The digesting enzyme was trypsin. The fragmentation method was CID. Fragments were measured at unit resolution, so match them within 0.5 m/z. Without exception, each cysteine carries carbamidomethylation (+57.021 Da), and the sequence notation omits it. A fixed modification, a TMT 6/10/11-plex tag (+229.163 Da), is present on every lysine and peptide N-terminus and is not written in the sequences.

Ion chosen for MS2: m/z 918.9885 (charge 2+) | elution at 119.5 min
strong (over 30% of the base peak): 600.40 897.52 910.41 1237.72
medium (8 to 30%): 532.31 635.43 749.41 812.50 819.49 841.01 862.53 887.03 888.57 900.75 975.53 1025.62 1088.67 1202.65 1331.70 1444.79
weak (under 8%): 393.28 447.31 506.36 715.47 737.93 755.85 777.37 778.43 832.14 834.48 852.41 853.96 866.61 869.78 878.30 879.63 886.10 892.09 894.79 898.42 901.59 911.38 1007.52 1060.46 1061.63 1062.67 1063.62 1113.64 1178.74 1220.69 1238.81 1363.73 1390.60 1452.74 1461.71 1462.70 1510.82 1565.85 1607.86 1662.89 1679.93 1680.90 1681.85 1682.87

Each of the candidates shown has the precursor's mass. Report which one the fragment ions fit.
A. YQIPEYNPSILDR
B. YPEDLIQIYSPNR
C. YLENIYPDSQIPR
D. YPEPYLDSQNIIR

Choice C, YLENIYPDSQIPR. Counting the matched b and y ions gives 3 for A, 5 for B, 18 for C and 4 for D.

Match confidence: confident, 99%
Peaks accounted for: {"600.40": "y5", "715.47": "y6", "812.50": "y7", "975.53": "y8", "1088.67": "y9", "1202.65": "y10", "1331.70": "y11", "1444.79": "y12", "393.28": "b1", "506.36": "b2", "635.43": "b3", "749.41": "b4", "862.53": "b5", "1025.62": "b6", "1237.72": "b8", "1452.74": "b10", "1565.85": "b11", "1662.89": "b12", "1007.52": "b6-H2O", "1220.69": "b8-NH3", "834.48": "a5", "910.41": "prec-H2O++", "1238.81": "b8 13C"}